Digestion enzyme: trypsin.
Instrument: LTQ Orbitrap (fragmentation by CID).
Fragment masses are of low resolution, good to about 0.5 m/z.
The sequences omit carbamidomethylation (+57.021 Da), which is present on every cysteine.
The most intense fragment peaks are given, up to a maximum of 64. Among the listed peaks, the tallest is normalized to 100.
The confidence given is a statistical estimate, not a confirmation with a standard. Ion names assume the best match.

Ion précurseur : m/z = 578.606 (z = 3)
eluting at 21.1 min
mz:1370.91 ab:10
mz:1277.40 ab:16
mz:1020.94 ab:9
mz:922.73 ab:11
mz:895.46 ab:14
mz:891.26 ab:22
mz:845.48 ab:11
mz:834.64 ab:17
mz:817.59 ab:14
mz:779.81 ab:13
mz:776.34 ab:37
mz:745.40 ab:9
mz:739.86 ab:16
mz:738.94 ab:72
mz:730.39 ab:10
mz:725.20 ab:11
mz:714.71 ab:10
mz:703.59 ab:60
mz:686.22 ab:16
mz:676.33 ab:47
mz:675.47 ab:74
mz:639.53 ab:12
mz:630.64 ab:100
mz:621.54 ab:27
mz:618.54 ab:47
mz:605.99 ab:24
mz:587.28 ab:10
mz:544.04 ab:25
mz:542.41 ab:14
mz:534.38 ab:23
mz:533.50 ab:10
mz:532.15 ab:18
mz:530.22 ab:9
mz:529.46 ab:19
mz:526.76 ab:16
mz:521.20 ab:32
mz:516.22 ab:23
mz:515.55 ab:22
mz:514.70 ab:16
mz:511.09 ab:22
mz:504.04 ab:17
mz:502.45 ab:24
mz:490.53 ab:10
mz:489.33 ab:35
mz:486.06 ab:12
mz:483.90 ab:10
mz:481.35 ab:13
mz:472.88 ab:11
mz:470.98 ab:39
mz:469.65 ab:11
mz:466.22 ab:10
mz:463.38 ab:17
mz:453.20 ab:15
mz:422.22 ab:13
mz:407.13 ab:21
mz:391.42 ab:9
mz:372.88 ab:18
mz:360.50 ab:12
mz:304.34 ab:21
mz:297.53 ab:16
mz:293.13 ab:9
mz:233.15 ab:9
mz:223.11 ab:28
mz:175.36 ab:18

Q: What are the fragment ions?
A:
* 175.36 = y1 +R
* 360.50 = y3 +NA
* 489.33 = y4 +E
* 618.54 = y5 +E
* 675.47 = y6 +G
* 776.34 = y7 +T
* 891.26 = y8 +D
* 639.53 = y11^2+ +EEK
* 703.59 = y12^2+ +K
* 738.94 = y13^2+ +A
* 422.22 = b7^2+
* 470.98 = b8-18^2+

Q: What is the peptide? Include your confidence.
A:
- EQAKEEKDTGEENAR - 0.99

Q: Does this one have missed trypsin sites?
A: 2, on the C-terminal side of K4 and K7.